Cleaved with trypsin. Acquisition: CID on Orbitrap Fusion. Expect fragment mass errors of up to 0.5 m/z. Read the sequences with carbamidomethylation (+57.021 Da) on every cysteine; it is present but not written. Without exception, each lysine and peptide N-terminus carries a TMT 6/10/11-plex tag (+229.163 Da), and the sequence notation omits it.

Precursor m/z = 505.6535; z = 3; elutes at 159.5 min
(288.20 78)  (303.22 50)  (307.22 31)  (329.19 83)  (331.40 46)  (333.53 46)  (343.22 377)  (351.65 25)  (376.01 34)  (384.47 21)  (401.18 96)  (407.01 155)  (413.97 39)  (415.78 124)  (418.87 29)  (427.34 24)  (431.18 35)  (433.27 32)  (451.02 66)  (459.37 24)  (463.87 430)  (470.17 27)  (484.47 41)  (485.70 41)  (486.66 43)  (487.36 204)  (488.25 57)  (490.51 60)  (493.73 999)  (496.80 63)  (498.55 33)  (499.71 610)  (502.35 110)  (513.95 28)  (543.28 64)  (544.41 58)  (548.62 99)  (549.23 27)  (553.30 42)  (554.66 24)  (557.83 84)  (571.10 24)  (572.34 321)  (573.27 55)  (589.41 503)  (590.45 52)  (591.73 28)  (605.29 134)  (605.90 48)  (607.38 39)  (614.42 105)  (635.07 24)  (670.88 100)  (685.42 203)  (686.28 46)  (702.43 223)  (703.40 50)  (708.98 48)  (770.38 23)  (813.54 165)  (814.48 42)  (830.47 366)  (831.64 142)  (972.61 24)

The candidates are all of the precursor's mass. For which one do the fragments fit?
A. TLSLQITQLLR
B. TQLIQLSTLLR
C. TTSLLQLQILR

Which one? B, TQLIQLSTLLR.

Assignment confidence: 0.99
Fragment assignments:
parent-18^3: 499.71
y5: 589.41
b6^2: 463.87
y7: 830.47
b3: 572.34
y6: 702.43
b4: 685.42
b5: 813.54
y7-18^2 or b5^2: 407.01
y7 13C: 831.64
b9-18^2: 605.29
y7^2: 415.78
y4: 502.35
b9^2: 614.42
b10^2: 670.88
y3: 401.18
b8^2: 557.83
y2: 288.20
b3 13C: 573.27
y5 13C: 590.45
a1: 303.22
y6 13C: 703.40
b4 13C: 686.28
b5 13C: 814.48
b2: 459.37